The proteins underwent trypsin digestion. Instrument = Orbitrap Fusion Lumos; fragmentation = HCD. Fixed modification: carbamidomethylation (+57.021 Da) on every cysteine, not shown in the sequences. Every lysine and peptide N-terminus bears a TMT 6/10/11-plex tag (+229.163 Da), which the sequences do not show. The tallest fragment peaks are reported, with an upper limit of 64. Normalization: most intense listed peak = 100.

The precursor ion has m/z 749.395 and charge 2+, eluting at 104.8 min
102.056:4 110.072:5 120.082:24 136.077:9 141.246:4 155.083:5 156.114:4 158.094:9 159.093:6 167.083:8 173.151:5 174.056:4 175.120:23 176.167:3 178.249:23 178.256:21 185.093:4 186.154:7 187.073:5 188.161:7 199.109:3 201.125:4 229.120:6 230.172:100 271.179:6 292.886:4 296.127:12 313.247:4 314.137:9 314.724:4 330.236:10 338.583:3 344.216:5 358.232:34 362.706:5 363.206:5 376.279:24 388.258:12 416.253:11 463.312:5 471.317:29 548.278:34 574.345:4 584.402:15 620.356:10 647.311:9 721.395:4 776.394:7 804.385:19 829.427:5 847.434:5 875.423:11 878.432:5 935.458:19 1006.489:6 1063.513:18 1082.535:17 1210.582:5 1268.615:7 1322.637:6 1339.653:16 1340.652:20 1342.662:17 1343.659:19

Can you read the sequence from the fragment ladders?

Charge 2+ and m/z 749.395 put the neutral mass of the precursor at 1496.775 Da.

y ions: C-terminus first, starting mass water plus a proton (19.018):
y1 175.120: +156.102 = R
y? 620.356: +445.236 = a stretch that the mass alone does not identify
y? 1082.535: +462.179 = a stretch that the mass alone does not identify
From the last y ion to the whole peptide (MH+): 415.25 = W with the terminal +229.16

The b-ion series, read from the N-terminus, with a start of 1.007 (one proton):
b1 416.253: +415.246 = W with the terminal +229.16
b? 878.432: +462.179 = a stretch that the mass alone does not identify
b? 935.458: +57.026 = G
b? 1006.489: +71.031 = A
b? 1063.513: +57.024 = G
b? 1210.582: +147.069 = F
From the last b ion up to MH+ less water: 269.19 = a gap, perhaps L/I + R

Given the precursor mass, the b ion at 1210.582 and the y ion at 175.120 break bonds that are 113.09 apart: L/I

These singly charged ions give only part of the sequence: W{462.179}GAGFLR. I and L are not distinguished.

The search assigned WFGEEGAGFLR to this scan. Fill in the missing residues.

FGEE accounts for the 462.179 gap (calc. 462.175).
Its calculated mass is 1496.762 Da, and the precursor gives 1496.775.

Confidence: high
Ion assignments:
  175.120 y1 +R
  620.356 y6
  1082.535 y10
  416.253 b1 +W
  878.432 b5
  935.458 b6 +G
  1006.489 b7 +A
  1063.513 b8 +G
  1210.582 b9 +F
  158.094 y1-NH3
  271.179 y2-NH3
  388.258 a1
  102.056 imm(E)
  120.082 imm(F)
  159.093 imm(W)
  230.172 intact tag